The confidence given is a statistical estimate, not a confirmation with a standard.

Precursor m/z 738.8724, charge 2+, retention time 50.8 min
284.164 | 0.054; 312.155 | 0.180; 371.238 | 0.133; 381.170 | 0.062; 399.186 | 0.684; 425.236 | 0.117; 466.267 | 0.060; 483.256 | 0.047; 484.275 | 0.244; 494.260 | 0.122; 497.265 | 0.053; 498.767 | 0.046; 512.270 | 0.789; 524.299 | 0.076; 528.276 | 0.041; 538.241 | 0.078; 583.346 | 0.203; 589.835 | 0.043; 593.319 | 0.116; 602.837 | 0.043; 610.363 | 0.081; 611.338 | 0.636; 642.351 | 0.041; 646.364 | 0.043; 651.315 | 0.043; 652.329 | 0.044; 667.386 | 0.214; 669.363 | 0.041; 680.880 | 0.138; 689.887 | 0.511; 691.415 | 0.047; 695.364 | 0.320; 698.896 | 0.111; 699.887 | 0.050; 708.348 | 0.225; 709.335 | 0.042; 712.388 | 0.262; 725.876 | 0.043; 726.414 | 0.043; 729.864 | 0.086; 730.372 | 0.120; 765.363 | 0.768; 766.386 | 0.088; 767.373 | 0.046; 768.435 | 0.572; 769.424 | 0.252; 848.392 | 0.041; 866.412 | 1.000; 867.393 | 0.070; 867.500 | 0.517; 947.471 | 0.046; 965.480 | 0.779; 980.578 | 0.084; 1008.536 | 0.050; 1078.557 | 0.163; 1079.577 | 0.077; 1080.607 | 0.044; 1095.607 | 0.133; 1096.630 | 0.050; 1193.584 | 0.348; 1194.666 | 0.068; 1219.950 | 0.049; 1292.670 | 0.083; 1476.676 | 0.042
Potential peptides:
#1 SPVDIVTGGIS[+79.9663]PVR - confident
Precursor mass error: -5.6 ppm
Explained intensity: 87%
Bond coverage: 11 of 13
Protein: Lipopolysaccharide-responsive and beige-like anchor protein (LRBA, P50851)
Organism: Homo sapiens
Neutral mass: 1475.730 Da
Order taken from the database: P12-R14
Explained peaks: {"371.238": "y3", "538.241": "y4", "651.315": "y5", "708.348": "y6", "765.363": "y7", "866.412": "y8", "965.480": "y9", "1078.557": "y10", "1193.584": "y11", "1292.670": "y12", "695.364": "y13 2+", "284.164": "b3", "399.186": "b4", "512.270": "b5", "611.338": "b6", "712.388": "b7", "769.424": "b8", "610.363": "y6-H3PO4", "667.386": "y7-H3PO4", "768.435": "y8-H3PO4", "848.392": "y8-H2O", "867.500": "y9-H3PO4", "947.471": "y9-H2O", "980.578": "y10-H3PO4", "1095.607": "y11-H3PO4", "1194.666": "y12-H3PO4", "646.364": "y13-H3PO4 2+", "381.170": "b4-H2O", "494.260": "b5-H2O", "593.319": "b6-H2O", "1008.536": "b11-H3PO4", "484.275": "a5", "583.346": "a6", "689.887": "parent-H3PO4 2+", "729.864": "parent-H2O 2+", "730.372": "parent-NH3 2+", "312.155": "PVD internal", "425.236": "PVDI internal"}

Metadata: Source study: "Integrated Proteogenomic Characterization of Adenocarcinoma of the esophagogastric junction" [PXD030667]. Derived from Homo sapiens. The protease here was trypsin. For these measurements the instrument was autoflex.